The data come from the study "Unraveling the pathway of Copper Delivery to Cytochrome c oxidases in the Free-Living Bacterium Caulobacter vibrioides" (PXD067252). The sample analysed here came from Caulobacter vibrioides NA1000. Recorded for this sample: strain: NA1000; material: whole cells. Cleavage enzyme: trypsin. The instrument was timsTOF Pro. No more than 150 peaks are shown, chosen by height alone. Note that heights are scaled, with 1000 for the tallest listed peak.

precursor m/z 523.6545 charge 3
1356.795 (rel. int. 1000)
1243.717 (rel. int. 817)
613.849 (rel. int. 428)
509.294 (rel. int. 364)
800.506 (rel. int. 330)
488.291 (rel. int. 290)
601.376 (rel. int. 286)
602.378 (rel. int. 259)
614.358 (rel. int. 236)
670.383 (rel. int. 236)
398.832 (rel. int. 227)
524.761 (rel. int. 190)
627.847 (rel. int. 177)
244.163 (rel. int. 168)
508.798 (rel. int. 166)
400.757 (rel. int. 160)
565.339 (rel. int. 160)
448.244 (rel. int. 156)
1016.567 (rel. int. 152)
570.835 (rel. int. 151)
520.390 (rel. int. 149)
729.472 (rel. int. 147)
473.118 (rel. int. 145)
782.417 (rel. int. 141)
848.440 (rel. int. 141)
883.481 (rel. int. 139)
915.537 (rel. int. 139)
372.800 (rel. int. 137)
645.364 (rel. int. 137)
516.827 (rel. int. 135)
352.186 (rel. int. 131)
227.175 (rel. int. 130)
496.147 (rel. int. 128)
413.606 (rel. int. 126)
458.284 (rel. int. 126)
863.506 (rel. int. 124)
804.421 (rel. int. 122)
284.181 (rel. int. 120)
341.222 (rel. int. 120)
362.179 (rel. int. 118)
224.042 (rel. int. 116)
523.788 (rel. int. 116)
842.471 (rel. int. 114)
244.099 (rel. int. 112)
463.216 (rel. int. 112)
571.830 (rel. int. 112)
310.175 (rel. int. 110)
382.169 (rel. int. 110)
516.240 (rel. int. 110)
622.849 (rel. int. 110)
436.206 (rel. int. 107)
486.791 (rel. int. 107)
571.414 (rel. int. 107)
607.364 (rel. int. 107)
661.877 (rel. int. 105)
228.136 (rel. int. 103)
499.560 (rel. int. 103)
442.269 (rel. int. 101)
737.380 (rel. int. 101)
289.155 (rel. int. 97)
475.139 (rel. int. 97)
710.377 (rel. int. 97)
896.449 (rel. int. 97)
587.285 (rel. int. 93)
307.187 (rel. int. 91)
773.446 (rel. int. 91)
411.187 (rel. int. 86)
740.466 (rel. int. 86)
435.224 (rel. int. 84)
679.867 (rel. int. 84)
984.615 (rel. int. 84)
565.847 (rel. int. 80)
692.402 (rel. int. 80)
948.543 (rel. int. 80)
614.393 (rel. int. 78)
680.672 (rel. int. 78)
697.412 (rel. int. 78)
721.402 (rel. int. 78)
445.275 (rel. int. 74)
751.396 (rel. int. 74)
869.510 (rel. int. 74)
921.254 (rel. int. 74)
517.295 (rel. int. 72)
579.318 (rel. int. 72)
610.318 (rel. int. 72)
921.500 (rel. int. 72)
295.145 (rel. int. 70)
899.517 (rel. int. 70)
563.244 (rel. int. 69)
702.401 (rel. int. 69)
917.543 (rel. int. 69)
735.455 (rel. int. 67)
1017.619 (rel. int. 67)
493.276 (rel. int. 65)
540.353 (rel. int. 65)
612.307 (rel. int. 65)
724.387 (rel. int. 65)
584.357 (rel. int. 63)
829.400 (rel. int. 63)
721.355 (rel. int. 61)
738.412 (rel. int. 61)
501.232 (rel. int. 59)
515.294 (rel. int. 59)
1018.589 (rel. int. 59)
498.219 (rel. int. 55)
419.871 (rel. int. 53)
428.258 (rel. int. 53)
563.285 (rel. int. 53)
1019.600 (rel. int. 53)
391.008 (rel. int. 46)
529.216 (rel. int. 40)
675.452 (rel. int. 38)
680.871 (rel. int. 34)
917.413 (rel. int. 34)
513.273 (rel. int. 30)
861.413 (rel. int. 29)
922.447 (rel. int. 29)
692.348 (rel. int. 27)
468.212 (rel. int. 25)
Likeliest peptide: VLINLTDAKIKANR
Reliability: high
Other contenders: -
Modifications: none; Chemical formula: C69H125N21O20; Calculated monoisotopic mass: 1567.9410 Da; Matched intensity: 31%; Bonds covered: 10 of 13; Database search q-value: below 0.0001; Protein match: TonB-dependent outer membrane receptor ChvT (chvT, A0A0H3CCA6); Precursor neutral mass: 1567.942 Da
Matched peaks: 400.757 [y_7^2]; 442.269 [INLT internal]; 488.291 [y_4]; 508.798 [y_9^2]; 565.339 [y_10^2]; 584.357 [y_5-17]; 601.376 [y_5]; 613.849 [y_11-17^2]; 670.383 [y_12-17^2]; 729.472 [y_6]; 735.455 [y_13^2]; 800.506 [y_7]; 915.537 [y_8]; 1016.567 [y_9]; 1243.717 [y_11]; 1356.795 [y_12]